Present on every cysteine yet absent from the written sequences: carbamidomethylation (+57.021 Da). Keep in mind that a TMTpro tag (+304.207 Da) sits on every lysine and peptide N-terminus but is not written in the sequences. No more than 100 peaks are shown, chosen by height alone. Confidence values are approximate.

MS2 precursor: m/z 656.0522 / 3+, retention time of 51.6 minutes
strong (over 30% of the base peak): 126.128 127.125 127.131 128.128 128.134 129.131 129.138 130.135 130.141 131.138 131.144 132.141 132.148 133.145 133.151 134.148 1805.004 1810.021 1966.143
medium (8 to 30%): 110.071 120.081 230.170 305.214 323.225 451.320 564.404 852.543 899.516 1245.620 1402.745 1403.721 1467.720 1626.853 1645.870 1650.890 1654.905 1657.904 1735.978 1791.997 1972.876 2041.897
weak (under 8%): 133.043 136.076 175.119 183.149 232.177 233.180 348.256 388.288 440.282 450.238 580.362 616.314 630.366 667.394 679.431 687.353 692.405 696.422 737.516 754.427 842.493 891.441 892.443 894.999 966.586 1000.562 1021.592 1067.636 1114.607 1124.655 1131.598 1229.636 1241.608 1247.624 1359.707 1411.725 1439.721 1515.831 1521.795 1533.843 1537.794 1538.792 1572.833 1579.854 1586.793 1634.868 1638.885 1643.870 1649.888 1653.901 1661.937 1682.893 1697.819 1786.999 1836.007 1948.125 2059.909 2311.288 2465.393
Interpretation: KDNTGYDLK
Est. probability: 99%
Mods: only the fixed ones; Chemical formula: C69[13C]21H147N15[15N]6O26; Calculated monoisotopic mass: 1965.1353 Da; Error: -0.3 ppm; Bond coverage: 8 of 8; Source protein: D-2-hydroxyglutarate dehydrogenase, mitochondrial (D2hgdh, P84850); Location: 258-266; Organism: Rattus norvegicus; Neutral mass: 1965.135 Da
Marked peaks: reporter ion at 126.128, reporter ion at 127.125, reporter ion at 127.131, reporter ion at 128.128, reporter ion at 128.134, reporter ion at 129.131, reporter ion at 129.138, reporter ion at 130.135, reporter ion at 130.141, reporter ion at 131.138, reporter ion at 131.144, reporter ion at 132.141, reporter ion at 132.148, reporter ion at 133.145, reporter ion at 133.151, reporter ion at 134.148, Y immonium at 136.076, tag ion at 305.214, y(1) at 451.320, y(2) at 564.404, y(3) at 679.431, b(1) at 737.516, y(4) at 842.493, b(2) at 852.543, y(5) at 899.516, b(3) at 966.586, y(6) at 1000.562, b(4) at 1067.636, y(7) at 1114.607, b(5) at 1124.655, y(8) at 1229.636, b(7) at 1402.745, b(8) at 1515.831, prec at 1966.143

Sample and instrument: Derived from Rattus norvegicus. Conditions of this sample: material: hippocampus; time: young adult (8 weeks old at start); tmt mix: ethanol gavage and water gavage rats; fraction: 7. Proteins were cut into peptides with trypsin. Instrument for these spectra: Q Exactive HF.